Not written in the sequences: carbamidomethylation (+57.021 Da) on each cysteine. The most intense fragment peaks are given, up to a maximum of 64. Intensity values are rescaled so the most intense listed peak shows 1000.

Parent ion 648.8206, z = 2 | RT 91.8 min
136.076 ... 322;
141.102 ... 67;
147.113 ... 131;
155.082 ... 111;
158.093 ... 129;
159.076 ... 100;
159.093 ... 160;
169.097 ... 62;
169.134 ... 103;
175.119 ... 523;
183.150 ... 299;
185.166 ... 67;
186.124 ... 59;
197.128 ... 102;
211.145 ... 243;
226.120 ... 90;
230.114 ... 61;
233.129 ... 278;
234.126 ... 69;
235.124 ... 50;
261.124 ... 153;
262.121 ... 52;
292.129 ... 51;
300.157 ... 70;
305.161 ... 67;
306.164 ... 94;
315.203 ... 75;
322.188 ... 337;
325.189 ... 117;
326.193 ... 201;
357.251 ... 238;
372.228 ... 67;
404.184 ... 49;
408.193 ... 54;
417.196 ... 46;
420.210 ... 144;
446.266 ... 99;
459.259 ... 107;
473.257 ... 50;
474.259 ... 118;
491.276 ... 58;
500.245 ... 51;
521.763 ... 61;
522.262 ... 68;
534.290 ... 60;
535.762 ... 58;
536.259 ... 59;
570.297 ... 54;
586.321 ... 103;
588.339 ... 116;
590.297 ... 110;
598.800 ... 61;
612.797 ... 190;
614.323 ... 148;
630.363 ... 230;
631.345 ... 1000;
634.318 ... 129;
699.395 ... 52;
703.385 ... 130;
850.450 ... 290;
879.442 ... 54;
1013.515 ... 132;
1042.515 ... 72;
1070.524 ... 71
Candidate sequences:
#1 DAPYFLMSGPAK: 99%
Formula: C60H89N13O17S | Calculated monoisotopic mass: 1295.6220 Da | Precursor error: +3.6 ppm | Bond coverage: 8 of 11 | Protein: Vitellogenin domain-containing protein (101743290, A0A8R2M810) | Position in protein: 988-999 | Species: Bombyx mori | Neutral mass: 1295.627 Da | Order not shown by the fragments: D1-P3, P10-A11
Assigned peaks: 147.113 is y1 | 315.203 is y3 | 372.228 is y4 | 459.259 is y5 | 590.297 is y6 | 703.385 is y7 | 850.450 is y8 | 1013.515 is y9 | 159.076 is a2 | 136.076 is Y immonium

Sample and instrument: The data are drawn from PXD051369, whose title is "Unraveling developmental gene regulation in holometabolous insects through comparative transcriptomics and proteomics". Taxonomy: Bombyx mori. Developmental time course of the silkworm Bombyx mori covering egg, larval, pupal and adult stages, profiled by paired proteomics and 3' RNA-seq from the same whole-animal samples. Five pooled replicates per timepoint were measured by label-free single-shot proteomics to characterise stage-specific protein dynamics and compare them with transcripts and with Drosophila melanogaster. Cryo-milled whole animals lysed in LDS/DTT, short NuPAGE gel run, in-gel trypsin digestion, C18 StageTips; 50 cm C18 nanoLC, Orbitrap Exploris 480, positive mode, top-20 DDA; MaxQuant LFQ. Recorded for this sample: material: whole animal; time: egg, freshly laid (white); stage: egg. The digestion used trypsin. The peptide ions were fragmented by HCD; the mass spectrometer was Orbitrap Exploris 480.